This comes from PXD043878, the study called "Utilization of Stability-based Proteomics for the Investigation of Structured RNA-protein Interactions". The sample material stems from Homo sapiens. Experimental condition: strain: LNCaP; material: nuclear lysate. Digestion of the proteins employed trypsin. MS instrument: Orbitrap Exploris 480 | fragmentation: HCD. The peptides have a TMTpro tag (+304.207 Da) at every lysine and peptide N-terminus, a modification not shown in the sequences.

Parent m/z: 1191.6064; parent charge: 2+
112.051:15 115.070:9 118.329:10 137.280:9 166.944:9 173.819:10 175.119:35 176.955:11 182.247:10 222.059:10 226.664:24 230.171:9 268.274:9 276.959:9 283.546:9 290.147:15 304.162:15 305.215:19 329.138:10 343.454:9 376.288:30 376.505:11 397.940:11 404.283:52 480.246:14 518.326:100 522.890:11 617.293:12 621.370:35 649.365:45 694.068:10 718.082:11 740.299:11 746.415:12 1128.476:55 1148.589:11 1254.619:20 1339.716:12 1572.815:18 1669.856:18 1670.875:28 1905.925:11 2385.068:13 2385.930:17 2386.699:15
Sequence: VNMPPAVDPAEFFVLM(ox)ER
How sure: probable, 90%
Molecular formula: C102[13C]7H169N23[15N]2O30S2
Error: -4.3 ppm
Intensity explained: 49%
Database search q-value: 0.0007
Protein: Small ribosomal subunit protein mS26 (MRPS26, Q9BYN8)
Protein positions: 42-59
Species: Homo sapiens
Neutral mass: 2381.198 Da
Order taken from the database: P5-D8, P9-F12, F13-M16
Peak assignments: y1 at 175.119; y2 at 304.162; y10 at 1254.619; b1 at 404.283; b2 at 518.326; b3 at 649.365; b4 at 746.415; b12 at 1572.815; y15-CH4SO at 1669.856; a1 at 376.288; a3 at 621.370; PPAVD internal at 480.246; whole tag at 305.215